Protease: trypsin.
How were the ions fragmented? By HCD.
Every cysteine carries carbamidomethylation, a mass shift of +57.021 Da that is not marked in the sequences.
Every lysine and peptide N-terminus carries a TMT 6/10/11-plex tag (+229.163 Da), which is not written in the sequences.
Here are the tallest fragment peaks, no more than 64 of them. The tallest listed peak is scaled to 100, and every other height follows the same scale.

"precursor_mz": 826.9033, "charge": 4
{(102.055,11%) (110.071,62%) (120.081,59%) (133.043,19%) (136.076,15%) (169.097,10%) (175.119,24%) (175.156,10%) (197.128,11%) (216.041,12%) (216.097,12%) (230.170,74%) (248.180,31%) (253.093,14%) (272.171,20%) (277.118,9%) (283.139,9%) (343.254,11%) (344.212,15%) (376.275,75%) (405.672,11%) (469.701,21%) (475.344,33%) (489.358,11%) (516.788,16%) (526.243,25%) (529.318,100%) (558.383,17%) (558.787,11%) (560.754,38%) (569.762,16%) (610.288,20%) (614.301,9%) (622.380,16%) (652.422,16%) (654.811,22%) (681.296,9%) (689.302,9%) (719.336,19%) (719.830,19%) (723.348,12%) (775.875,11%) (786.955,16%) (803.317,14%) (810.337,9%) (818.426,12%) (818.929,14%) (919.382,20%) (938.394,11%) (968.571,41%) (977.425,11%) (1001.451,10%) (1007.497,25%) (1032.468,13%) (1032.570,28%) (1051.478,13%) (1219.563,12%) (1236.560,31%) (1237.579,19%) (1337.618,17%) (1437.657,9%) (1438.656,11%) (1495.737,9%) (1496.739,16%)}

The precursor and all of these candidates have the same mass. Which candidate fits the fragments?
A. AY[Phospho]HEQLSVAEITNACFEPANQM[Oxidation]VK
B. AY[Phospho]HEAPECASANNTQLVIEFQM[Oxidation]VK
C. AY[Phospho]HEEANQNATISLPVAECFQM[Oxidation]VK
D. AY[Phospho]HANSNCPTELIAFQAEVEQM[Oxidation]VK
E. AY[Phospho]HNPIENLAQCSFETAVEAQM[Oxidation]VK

Option A: AY[Phospho]HEQLSVAEITNACFEPANQM[Oxidation]VK. The number of matched b and y ions is 18 for A, 6 for B, 6 for C, 4 for D and 4 for E.

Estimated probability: 99%
Fragment assignments: {"102.055": "imm E", "110.071": "imm H", "120.081": "imm F", "133.043": "imm C(cam)", "136.076": "imm Y", "169.097": "int PA", "216.041": "imm Y(ph)", "216.097": "int TN", "230.170": "cleaved tag", "277.118": "int FE", "283.139": "int PAN", "376.275": "y1", "405.672": "b4(2+)", "469.701": "b5(2+)", "475.344": "y2", "516.788": "y7(2+)", "526.243": "b6(2+)", "558.383": "y3-CH4SO", "560.754": "b7-H2O(2+)", "569.762": "b7(2+)", "610.288": "b8-H2O(2+)", "622.380": "y3", "654.811": "b9(2+)", "681.296": "b3", "719.336": "b10(2+)", "775.875": "b11(2+)", "810.337": "b4", "938.394": "b5", "968.571": "y7-CH4SO", "1032.570": "y7", "1051.478": "b6", "1219.563": "b8-H2O", "1237.579": "b8", "1437.657": "b10", "1438.656": "b10 isotope"}